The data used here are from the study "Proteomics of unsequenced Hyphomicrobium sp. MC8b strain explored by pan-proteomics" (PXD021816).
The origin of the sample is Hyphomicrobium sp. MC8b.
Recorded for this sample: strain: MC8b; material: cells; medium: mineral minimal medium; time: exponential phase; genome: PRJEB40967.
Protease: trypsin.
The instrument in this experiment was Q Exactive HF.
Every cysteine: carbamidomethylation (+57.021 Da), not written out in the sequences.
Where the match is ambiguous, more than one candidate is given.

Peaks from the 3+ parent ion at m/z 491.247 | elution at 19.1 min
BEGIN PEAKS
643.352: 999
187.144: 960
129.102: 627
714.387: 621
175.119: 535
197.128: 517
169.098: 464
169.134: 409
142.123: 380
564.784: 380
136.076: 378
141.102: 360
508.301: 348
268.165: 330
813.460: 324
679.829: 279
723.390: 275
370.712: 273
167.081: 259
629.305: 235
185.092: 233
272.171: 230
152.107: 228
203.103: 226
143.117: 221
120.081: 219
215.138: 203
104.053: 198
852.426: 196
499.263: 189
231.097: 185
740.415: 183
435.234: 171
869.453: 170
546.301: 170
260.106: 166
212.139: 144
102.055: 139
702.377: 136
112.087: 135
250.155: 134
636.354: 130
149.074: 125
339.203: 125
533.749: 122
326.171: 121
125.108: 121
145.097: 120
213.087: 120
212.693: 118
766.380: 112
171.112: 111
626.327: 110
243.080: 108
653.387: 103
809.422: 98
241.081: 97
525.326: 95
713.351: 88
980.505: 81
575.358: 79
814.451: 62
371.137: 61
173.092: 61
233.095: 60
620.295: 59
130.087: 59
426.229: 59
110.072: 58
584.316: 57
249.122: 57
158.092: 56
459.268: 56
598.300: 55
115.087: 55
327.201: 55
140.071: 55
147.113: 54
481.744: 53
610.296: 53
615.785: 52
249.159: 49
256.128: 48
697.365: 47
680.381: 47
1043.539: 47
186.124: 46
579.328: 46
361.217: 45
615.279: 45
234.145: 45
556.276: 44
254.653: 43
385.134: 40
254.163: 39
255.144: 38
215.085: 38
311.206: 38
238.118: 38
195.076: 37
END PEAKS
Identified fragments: imm E at 102.055 | imm M at 104.053 | imm R-NH3 at 112.087 | y1-NH3+ at 158.092 | y1+ at 175.119 | a2+ at 187.144 | b2-H2O+ at 197.128 | b2+ at 215.138 | y2-H2O+ at 254.163 | y4-NH3++ at 254.653 | y2-NH3+ at 255.144 | y2+ at 272.171 | b3-H2O+ at 326.171 | y7++ at 370.712 | y8-H2O++ at 426.229 | y8++ at 435.234 | y9++ at 499.263 | y4-NH3+ at 508.301 | y4+ at 525.326 | y10-NH3++ at 556.276 | y10++ at 564.784 | y11-H2O++ at 620.295 | y11++ at 629.305 | y6-NH3+ at 636.354 | y6+ at 653.387 | y12++ at 679.829 | y7-NH3+ at 723.390 | y7+ at 740.415 | y8-NH3+ at 852.426 | y8+ at 869.453
Proposed peptides:
#1 LTEMQESGAPRPR 99%
Cleavages seen: 10 of 12
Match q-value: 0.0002
Residues whose order the peaks leave open: G8-A9, P10-R11